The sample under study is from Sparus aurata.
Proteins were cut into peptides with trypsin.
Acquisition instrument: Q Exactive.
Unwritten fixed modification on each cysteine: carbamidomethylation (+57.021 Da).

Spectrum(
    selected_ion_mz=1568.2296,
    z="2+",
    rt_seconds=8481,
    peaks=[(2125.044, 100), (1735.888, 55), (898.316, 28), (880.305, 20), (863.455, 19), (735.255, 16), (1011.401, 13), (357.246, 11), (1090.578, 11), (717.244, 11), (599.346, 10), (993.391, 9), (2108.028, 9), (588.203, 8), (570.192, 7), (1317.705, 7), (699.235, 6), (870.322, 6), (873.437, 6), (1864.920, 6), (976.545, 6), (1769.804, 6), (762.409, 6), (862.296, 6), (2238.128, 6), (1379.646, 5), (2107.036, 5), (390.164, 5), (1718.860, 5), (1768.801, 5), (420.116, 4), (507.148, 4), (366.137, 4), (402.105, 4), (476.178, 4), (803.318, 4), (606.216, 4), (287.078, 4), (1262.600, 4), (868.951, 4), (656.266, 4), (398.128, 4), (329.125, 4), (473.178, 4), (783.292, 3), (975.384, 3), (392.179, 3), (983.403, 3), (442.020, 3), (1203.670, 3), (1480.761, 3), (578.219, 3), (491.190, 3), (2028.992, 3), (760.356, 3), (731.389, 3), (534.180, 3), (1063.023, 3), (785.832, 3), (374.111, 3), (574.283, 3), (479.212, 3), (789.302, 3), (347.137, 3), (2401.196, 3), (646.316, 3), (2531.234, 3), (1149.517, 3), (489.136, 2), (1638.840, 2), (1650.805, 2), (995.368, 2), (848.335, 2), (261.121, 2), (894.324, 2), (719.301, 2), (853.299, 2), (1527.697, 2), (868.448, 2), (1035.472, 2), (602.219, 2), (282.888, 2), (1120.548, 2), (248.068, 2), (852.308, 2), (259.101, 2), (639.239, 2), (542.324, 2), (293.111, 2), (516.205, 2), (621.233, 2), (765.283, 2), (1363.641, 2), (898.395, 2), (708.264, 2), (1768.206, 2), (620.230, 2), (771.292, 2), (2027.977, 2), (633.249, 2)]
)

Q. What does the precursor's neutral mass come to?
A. Subtract 1.00728 from the m/z and multiply the result by 2: 3134.445 Da.

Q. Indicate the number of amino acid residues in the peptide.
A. It has 28 residues.

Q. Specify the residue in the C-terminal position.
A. Residue: lysine (K).

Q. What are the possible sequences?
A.
* DGSCSVEYIPYEPGTYNLNITYGGQPIK | confident, 99%

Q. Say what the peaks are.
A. int. SC at 248.07 | int. PY at 261.12 | int. EY at 293.11 | int. CSV-H2O at 329.13 | int. CSV at 347.14 | y3 at 357.25 | int. PYE at 390.16 | int. VEY at 392.18 | b4-H2O at 402.11 | b4 at 420.12 | int. CSVE at 476.18 | int. SVEY at 479.21 | b5-H2O at 489.14 | b5 at 507.15 | y5 at 542.32 | a6 at 578.22 | b6-H2O at 588.20 | y6 at 599.35 | b6 at 606.22 | int. PGTYNL at 646.32 | b7-H2O at 717.24 | b7 at 735.26 | y7 at 762.41 | y8 at 863.46 | y16++ at 868.45 | y16++ 13C at 868.95 | a8 at 870.32 | b8-H2O at 880.31 | b8 at 898.32 | y9 at 976.55 | a9 at 983.40 | b9-H2O at 993.39 | b9 at 1011.40 | y19++ at 1063.02 | y10 at 1090.58 | y11 at 1203.67 | y12 at 1317.71 | y13 at 1480.76 | y15 at 1638.84 | y16-NH3 at 1718.86 | y16 at 1735.89 | y17 at 1864.92 | y18 at 2027.98 | y18 13C at 2028.99 | y19-H2O at 2107.04 | y19-NH3 at 2108.03 | y19 at 2125.04 | y20 at 2238.13 | y21 at 2401.20

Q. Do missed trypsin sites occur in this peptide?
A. No missed sites.

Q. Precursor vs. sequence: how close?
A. Taking 1568.2344 as the calculated m/z, the error equals -3.1 ppm.